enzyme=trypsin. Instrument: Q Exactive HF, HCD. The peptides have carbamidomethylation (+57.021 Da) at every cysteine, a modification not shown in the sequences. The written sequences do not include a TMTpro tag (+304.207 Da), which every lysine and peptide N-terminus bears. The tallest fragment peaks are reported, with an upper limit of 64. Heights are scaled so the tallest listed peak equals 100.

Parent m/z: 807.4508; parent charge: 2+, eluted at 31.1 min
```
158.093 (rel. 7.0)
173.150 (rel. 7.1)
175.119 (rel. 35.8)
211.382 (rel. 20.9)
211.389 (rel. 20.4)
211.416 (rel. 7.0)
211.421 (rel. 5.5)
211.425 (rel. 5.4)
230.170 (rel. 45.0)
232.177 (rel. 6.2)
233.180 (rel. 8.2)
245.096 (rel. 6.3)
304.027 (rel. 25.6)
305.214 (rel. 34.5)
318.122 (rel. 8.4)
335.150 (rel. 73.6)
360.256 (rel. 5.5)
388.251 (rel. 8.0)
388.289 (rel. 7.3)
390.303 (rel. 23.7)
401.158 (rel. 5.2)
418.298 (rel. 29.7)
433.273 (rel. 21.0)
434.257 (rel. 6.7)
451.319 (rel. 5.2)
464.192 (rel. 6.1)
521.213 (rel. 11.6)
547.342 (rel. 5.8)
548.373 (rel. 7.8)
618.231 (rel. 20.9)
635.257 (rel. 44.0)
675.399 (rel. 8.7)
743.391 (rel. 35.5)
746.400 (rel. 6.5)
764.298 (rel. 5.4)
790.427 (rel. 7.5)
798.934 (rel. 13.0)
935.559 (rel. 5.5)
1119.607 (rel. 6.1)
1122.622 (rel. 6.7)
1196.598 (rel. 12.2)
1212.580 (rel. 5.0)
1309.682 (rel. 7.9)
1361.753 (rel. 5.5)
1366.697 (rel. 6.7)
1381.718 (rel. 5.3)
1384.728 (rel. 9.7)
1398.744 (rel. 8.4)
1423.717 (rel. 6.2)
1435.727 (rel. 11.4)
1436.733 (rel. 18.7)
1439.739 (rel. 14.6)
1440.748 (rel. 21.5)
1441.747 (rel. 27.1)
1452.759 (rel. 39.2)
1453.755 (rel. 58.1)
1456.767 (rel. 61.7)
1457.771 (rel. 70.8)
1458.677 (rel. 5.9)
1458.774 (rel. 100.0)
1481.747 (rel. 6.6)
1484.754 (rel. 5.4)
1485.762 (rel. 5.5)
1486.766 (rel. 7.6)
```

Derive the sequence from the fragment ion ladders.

Precursor record: m/z 807.4508 | charge 2+ | neutral mass 1612.887 Da.

y ladder as read from the C-terminus, with water plus a proton (19.018) as the base:
y1 175.119: +156.101 = R
y2 335.150: +160.031 = C(+57.02)
y3 464.192: +129.042 = E
y4 521.213: +57.021 = G
y5 635.257: +114.044 = N
y6 764.298: +129.041 = E
y7 1196.598: +432.300 = K(+304.21)
Between the last y ion and the whole peptide (MH+): 417.30 = L/I with the terminal +304.21

IKENGECR, calculated mass 1612.885 Da, is the peptide that was matched. The steps do not tell L from I, so the letters chosen there are not shown by the ladders.

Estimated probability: 0.99
Fragment ions: y1 at 175.119 | y2 at 335.150 | y3 at 464.192 | y4 at 521.213 | y5 at 635.257 | y6 at 764.298 | y7 at 1196.598 | b1 at 418.298 | b4++ at 547.342 | y1-NH3 at 158.093 | y2-NH3 at 318.122 | y5-NH3 at 618.231 | a1 at 390.303 | prec-NH3++ at 798.934 | intact tag at 305.214